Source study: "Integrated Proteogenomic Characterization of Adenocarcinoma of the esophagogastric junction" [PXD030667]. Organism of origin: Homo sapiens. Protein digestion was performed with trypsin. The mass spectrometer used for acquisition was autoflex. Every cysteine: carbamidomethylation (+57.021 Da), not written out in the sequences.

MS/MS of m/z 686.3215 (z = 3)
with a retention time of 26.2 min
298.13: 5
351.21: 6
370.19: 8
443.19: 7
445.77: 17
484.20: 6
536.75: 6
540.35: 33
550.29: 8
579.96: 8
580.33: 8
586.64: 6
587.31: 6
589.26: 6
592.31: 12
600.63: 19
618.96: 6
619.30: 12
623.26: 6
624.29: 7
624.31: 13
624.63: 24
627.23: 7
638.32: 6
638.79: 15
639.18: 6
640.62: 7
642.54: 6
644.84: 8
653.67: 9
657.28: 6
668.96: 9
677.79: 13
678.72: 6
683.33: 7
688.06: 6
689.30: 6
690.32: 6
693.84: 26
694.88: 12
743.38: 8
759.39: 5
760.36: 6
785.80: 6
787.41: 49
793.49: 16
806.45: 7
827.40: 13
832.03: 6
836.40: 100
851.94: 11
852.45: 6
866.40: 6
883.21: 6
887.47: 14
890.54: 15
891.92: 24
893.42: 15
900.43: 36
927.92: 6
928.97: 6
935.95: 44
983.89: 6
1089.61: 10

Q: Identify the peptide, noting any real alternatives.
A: DAAQGEVEAES[Phospho]PGPVPAKPK [almost certain, 99%]

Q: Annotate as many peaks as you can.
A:
b5+: 443.19
y9++: 445.77
y5+: 540.35
y12-H3PO4++: 580.33
y13-H3PO4++: 644.84
precursor-H3PO4+++: 653.67
y13++: 693.84
y14++: 743.38
y16-H3PO4++: 787.41
y8+: 793.49
y16-H2O++: 827.40
y16++: 836.40
y9+: 890.54
y17-NH3++: 891.92
y17++: 900.43
y18++: 935.95

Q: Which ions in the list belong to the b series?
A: b5.